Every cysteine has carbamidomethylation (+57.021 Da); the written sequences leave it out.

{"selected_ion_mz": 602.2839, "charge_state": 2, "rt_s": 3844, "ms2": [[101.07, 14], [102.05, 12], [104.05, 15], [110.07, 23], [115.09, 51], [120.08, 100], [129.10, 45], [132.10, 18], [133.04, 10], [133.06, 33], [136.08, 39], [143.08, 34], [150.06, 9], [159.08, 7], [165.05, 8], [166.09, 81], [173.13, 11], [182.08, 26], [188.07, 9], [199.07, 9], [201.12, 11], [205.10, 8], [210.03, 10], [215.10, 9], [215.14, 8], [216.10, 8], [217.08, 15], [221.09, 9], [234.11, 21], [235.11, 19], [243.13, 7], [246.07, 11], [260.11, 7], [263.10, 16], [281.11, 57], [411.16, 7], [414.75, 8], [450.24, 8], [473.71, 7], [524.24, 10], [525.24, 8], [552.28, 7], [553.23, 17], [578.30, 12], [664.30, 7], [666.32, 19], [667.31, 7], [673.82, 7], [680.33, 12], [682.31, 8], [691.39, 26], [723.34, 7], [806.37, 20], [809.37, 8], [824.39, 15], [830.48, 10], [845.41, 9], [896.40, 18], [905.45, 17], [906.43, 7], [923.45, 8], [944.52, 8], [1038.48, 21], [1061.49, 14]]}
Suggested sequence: AASEGHLGTVDF [very strong]
PTMs: none
Calculated monoisotopic mass: 1202.5568 Da
Matched intensity: 54%
Bond coverage: 8 of 11
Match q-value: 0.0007
Source protein: Protein TANC2 (TANC2, Q9HCD6)
Organism: Homo sapiens
Peptide ends: one end was not made by the enzyme
Residues whose order the peaks leave open: S3-E4, G5-H6
Peak annotations:
E immonium: 102.05
H immonium: 110.07
a2+: 115.09
F immonium: 120.08
b2+: 143.08
int AS: 159.08
y1+: 166.09
int TV-CO: 173.13
int SE-H2O: 199.07
int TV: 201.12
int VD: 215.10
int SE: 217.08
y2-H2O+: 263.10
y2+: 281.11
int SEGH: 411.16
a6+: 525.24
b6+: 553.23
b7+: 666.32
b8+: 723.34
b9-H2O+: 806.37
b9+: 824.39
y8+: 845.41
b10-H2O+: 905.45
b10+: 923.45
b11+: 1038.48
y10+: 1061.49

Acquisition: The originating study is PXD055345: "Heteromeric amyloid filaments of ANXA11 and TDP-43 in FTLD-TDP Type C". Source organism: Homo sapiens. Experimental condition: material: prefrontal cortex, sarkosyl-insoluble filament extract; clinical group: FTLD-TDP type C; extract: sarkosyl-insoluble, chymotrypsin digest; fraction: 1. The digesting enzyme was chymotrypsin. Instrument: Q Exactive Plus, HCD.